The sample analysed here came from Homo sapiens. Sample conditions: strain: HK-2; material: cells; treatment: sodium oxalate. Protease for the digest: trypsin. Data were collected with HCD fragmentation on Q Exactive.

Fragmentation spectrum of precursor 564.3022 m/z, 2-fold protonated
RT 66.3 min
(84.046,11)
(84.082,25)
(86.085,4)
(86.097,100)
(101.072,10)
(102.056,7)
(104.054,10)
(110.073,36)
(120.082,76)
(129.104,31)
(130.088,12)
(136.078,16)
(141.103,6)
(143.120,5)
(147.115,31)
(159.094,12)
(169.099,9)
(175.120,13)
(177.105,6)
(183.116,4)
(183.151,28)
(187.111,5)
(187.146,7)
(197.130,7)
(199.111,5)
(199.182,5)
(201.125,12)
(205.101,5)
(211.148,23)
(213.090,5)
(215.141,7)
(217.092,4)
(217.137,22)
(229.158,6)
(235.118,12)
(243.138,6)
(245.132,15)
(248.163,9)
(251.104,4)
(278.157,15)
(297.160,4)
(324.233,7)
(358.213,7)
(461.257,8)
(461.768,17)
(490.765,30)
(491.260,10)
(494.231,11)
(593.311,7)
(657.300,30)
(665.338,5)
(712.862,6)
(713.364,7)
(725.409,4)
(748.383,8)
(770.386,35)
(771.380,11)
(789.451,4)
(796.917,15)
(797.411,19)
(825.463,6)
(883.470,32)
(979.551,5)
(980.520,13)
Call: FPLIYSEMK
Probability correct: 99%
Chemical formula: C54H82N10O14S
Precursor error: +14.7 ppm
Bond coverage: 7 of 8
Observed mass: 1126.590 Da
Order not fixed by the main ion series: S6-E7
Peak labels:
(84.046,11) imm. E-H2O
(84.082,25) imm. K-NH3
(86.085,4) ?
(86.097,100) imm. L/I
(101.072,10) ?
(102.056,7) imm. E
(104.054,10) imm. M
(110.073,36) ?
(120.082,76) imm. F
(129.104,31) y1-H2O+
(130.088,12) y1-NH3+
(136.078,16) imm. Y
(141.103,6) ?
(143.120,5) ?
(147.115,31) y1+
(159.094,12) ?
(169.099,9) ?
(175.120,13) ?
(177.105,6) ?
(183.116,4) ?
(183.151,28) int(PL-CO)
(187.111,5) ?
(187.146,7) ?
(197.130,7) ?
(199.111,5) ?
(199.182,5) ?
(201.125,12) ?
(205.101,5) ?
(211.148,23) int(PL)
(213.090,5) ?
(215.141,7) ?
(217.092,4) ?
(217.137,22) a2+
(229.158,6) ?
(235.118,12) ?
(243.138,6) ?
(245.132,15) b2+
(248.163,9) ?
(251.104,4) int(YS)
(278.157,15) y2+
(297.160,4) ?
(324.233,7) int(PLI)
(358.213,7) b3+
(461.257,8) ?
(461.768,17) ?
(490.765,30) y8++
(491.260,10) ?
(494.231,11) y4+
(593.311,7) ?
(657.300,30) y5+
(665.338,5) ?
(712.862,6) ?
(713.364,7) ?
(725.409,4) ?
(748.383,8) ?
(770.386,35) y6+
(771.380,11) ?
(789.451,4) ?
(796.917,15) ?
(797.411,19) ?
(825.463,6) ?
(883.470,32) y7+
(979.551,5) ?
(980.520,13) y8+